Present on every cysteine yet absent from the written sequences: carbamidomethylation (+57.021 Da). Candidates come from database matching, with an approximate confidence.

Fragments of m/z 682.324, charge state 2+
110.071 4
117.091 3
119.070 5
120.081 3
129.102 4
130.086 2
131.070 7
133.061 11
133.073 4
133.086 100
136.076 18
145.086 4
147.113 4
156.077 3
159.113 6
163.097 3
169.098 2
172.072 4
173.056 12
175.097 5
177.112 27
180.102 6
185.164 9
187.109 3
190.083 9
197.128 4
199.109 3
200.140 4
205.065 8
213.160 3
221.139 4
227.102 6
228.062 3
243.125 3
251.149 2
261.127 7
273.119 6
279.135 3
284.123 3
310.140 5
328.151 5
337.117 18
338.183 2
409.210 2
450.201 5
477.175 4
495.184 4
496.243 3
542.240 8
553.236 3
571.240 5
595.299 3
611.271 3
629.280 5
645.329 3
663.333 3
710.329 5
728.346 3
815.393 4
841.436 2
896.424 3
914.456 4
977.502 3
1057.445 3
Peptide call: VSPETVDSVIM[Oxidation]GN - 98%
Elemental formula: C56H94N14O23S; Backbone bonds with an ion: 7 of 12; Protein: 3-ketoacyl-CoA thiolase, mitochondrial (ACAA2, P42765); Location: 46-58; Cleavage: one end was not made by the enzyme
Ions assigned:
y1 133.061
a2 159.113
b2-H2O 169.098
y2-H2O 172.072
y2-NH3 173.056
b2 187.109
y2 190.083
y3-CH4SO 273.119
int. PET-H2O 310.140
int. PET 328.151
y3 337.117
y4 450.201
b5-H2O 496.243
b6-H2O 595.299
int. PETVDS 629.280
b7-H2O 710.329
b7 728.346
b8 815.393
b9-H2O 896.424
b9 914.456

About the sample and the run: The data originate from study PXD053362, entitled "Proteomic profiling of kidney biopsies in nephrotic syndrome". The sample analysed here came from Homo sapiens. Sample details: material: laser-microdissected kidney biopsy tissue (FFPE); clinical group: idiopathic nephrotic syndrome. Proteins were proteolysed with trypsin. The instrument was Orbitrap Exploris 480, and the fragmentation method was HCD.